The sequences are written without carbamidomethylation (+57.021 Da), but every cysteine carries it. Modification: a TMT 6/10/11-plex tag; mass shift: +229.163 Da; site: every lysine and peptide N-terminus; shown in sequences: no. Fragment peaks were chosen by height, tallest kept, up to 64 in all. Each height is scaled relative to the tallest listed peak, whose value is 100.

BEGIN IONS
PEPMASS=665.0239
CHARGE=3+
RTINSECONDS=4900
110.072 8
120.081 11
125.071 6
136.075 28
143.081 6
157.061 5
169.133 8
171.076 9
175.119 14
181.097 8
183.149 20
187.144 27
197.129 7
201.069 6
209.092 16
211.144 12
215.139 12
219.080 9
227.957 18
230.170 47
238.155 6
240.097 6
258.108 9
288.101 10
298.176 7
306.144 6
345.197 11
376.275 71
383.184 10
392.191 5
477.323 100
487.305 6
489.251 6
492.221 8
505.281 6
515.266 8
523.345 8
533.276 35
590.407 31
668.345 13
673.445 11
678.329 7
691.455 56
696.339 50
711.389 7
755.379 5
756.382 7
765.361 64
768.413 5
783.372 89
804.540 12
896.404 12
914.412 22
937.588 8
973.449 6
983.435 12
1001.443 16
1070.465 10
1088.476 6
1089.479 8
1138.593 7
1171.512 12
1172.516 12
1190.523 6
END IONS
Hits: {"DSTYSMSSTLTLTK": 0.99}
PTMs: only the fixed ones
Molecular formula: C80[13C]8H147N17[15N]2O30S
Calculated monoisotopic mass: 1992.0491 Da
Intensity explained: 75%
Bonds covered: 12 of 13
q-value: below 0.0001
Residues the ladder does not order: S2-T3
Identified fragments: 477.323 is y2; 783.372 is b5; 376.275 is y1; 765.361 is b5-H2O; 691.455 is y4; 696.339 is b4; 230.170 is whole tag; 533.276 is b3; 590.407 is y3; 136.075 is immonium Y; 187.144 is internal TL-CO; 914.412 is b6; 1001.443 is b7; 668.345 is a4; 215.139 is internal TL; 983.435 is b7-H2O; 1172.516 is b9-H2O M+1; 1171.512 is b9-H2O; 804.540 is y5; 896.404 is b6-H2O; 673.445 is y4-H2O; 345.197 is b1; 1070.465 is b8-H2O; 219.080 is internal SM; 1089.479 is b8 M+1; 515.266 is b3-H2O; 678.329 is b4-H2O; 197.129 is internal TL-H2O; 505.281 is a3; 973.449 is a7; 201.069 is internal SM-H2O; 1088.476 is b8; 755.379 is a5

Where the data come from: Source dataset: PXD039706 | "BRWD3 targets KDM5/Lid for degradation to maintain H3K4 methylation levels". Sampled organism(s): Drosophila melanogaster. Sample details: material: embryos; time: 18-24 h after egg laying; extract: anti-HA immunoprecipitation; mixed conditions: BRWD3-HA IP and Oregon-R control IP, 3 replicates each. Protease used: trypsin. Mass spectrometer Orbitrap Fusion, fragmentation HCD.